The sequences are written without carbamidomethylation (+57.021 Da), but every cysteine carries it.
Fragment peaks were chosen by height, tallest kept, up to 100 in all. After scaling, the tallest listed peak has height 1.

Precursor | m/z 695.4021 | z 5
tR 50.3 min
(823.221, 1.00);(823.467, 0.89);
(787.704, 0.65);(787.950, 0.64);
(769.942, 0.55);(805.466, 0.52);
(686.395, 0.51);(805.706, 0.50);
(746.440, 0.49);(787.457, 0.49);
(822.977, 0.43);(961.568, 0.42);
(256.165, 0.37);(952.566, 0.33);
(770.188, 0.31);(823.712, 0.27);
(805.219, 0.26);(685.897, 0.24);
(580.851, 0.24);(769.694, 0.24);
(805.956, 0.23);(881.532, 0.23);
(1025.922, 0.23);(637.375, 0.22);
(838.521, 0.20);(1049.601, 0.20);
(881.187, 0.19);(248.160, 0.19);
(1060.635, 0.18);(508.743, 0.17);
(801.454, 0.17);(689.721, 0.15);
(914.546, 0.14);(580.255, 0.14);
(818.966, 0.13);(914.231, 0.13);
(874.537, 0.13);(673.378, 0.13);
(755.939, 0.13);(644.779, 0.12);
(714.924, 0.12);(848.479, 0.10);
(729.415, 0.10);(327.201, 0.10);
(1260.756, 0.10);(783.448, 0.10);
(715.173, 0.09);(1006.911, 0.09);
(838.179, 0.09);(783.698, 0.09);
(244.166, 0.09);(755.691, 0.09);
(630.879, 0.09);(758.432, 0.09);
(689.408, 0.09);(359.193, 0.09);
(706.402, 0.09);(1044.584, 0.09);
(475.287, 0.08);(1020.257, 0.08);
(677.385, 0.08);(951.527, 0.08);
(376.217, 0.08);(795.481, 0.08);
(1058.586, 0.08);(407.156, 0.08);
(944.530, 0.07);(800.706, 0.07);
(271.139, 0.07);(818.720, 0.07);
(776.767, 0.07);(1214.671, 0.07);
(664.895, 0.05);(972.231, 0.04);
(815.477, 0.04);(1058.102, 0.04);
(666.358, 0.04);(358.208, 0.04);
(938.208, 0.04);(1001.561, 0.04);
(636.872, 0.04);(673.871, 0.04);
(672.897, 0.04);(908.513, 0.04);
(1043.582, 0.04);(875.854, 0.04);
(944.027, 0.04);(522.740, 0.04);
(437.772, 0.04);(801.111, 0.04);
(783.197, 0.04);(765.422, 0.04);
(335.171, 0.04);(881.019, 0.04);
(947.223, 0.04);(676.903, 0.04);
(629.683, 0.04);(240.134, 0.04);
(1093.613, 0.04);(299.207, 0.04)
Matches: {"ALAAAGYDVEKNNSRIKLGIKSLVSKGTLVQTK": "50%", "ALAAAGYDVEKNNSRIKLGLKSLVSKGTLVQTK": "50%"}
Peak annotations for the leading candidate:
y_7: 746.440
y_9: 961.568
b_3: 256.165
y_26 3+: 952.566
y_28 3+: 1025.922
y_29 3+: 1049.601
y_24 3+: 881.187
y_2: 248.160
y_10: 1060.635
y_8: 874.537
y_7-NH3: 729.415
b_4: 327.201
y_12: 1260.756
y_27 3+: 1006.911
y_23 3+: 838.179
y_12 2+: 630.879
y_6: 689.408
y_3-NH3: 359.193
y_4: 475.287
y_3: 376.217
y_22 3+: 795.481
AGYD internal: 407.156
y_9-NH3: 944.530
AAAG internal: 271.139
y_3-H2O: 358.208
y_8 2+: 437.772
a_4: 299.207

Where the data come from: Biological source: Homo sapiens. Sample details: clinical group: rheumatoid arthritis; material: CD14+ monocytes; method: LC-MS/MS Q Exactive. Protease: trypsin. Ions fragmented via HCD.